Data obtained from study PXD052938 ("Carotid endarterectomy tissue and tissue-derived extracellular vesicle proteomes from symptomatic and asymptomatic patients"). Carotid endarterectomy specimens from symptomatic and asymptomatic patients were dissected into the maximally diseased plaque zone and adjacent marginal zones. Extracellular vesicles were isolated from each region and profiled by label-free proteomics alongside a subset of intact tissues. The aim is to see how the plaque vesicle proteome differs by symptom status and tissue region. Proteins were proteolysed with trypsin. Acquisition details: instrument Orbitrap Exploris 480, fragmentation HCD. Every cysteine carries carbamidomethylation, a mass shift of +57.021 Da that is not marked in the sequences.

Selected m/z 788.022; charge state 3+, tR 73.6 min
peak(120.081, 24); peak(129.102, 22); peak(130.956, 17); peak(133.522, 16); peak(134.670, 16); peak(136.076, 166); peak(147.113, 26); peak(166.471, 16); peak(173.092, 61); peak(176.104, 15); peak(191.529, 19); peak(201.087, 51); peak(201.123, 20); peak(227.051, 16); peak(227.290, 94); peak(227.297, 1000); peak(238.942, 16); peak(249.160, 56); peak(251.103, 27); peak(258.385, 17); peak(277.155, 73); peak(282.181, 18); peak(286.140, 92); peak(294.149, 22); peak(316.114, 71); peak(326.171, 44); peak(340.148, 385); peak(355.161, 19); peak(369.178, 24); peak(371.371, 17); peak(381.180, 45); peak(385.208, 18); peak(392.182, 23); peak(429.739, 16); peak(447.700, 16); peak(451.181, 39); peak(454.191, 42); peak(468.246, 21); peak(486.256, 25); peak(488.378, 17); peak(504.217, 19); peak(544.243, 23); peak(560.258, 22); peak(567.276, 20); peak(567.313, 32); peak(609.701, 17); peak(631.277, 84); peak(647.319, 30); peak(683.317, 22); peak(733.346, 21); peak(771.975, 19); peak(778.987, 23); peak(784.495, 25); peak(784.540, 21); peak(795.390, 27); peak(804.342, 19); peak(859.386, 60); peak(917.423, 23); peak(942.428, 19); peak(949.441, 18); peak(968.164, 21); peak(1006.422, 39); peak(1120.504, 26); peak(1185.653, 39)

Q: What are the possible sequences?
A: AEDYPIDLYYLM[Oxidation]DLSYSM[Oxidation]K
Certainty: 0.99
Lower-ranked matches: none in contention

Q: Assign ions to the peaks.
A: 129.102 y1-H2O+ | 136.076 Imm-Y | 147.113 y1+ | 173.092 a2+ | 201.087 b2+ | 294.149 y2+ | 316.114 b3+ | 326.171 int. PID | 381.180 y3+ | 392.182 int. DLY | 544.243 y4+ | 560.258 y9++ | 567.276 y5-CH4SO+ | 631.277 y5+ | 795.390 y7-CH4SO+ | 804.342 b7+ | 859.386 y7+ | 917.423 b8+ | 942.428 y8-CH4SO+ | 1006.422 y8+